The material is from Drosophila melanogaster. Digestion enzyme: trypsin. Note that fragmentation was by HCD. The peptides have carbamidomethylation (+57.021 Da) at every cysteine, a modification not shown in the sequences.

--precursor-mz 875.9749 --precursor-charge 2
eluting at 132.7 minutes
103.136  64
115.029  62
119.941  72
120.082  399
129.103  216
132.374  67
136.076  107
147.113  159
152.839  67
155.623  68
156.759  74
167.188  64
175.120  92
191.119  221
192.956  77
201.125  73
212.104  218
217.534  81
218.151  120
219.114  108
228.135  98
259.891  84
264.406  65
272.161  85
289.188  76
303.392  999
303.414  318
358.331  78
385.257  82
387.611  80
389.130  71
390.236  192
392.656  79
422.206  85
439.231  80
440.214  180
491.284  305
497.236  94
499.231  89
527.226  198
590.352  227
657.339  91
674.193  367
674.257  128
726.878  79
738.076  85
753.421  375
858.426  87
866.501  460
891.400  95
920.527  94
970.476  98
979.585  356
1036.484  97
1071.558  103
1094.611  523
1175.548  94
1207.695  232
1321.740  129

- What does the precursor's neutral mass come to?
  Using (m/z − 1.00728) × 2, the mass is 1749.935 Da.

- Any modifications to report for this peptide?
  Modifications to report: none.

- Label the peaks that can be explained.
  120.082 → immonium F
129.103 → y1-18
136.076 → immonium Y
147.113 → y1
191.119 → a2
201.125 → y2-17
212.104 → PN internal
218.151 → y2
219.114 → b2
228.135 → NL internal
272.161 → y3-17
289.188 → y3
390.236 → y4
440.214 → PNLD internal
491.284 → y5
527.226 → b6-17
590.352 → y6
657.339 → b7
753.421 → y7
866.501 → y8
979.585 → y9
1094.611 → y10
1207.695 → y11
1321.740 → y12

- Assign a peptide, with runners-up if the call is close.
  AFGGPNLDILYVTTAAK (99%)

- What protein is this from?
  Regucalcin (regucalcin-RD, C6TP78), residues 280 to 296 (other genes whose proteins hold it: 1).

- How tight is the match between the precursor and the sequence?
  The m/z calculates to 875.9723, so the error is +2.9 ppm.

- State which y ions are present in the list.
  y1, y2, y3, y4, y5, y6, y7, y8, y9, y10, y11 and y12.